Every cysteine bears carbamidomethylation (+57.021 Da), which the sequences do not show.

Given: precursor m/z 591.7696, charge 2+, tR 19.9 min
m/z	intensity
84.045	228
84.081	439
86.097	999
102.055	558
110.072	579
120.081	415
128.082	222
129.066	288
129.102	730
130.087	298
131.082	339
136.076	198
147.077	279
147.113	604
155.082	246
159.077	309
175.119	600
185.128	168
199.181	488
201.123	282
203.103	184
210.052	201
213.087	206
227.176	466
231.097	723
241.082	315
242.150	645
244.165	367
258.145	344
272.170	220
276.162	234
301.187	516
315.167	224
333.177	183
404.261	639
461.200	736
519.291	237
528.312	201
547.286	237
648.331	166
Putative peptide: EEEFEN[Deamidated]TRK (0.95)
Modifications: deamidation on N6; Calculated mass: 1181.5200 Da; Error: +3.9 ppm; Bonds covered: 4 of 8; Observed mass: 1181.525 Da
Peak assignments:
129.102 y1-H2O
231.097 a2
404.261 y3
147.113 y1
102.055 a1
84.081 Imm-K-NH3
120.081 Imm-F
241.082 b2-H2O
130.087 y1-NH3
519.291 y4
84.045 Imm-E-H2O
648.331 y5

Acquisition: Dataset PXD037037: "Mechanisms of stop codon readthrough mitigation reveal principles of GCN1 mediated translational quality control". Species in the dataset: Caenorhabditis elegans and Homo sapiens. The proteins underwent trypsin digestion. Measured on Q Exactive HF (HCD).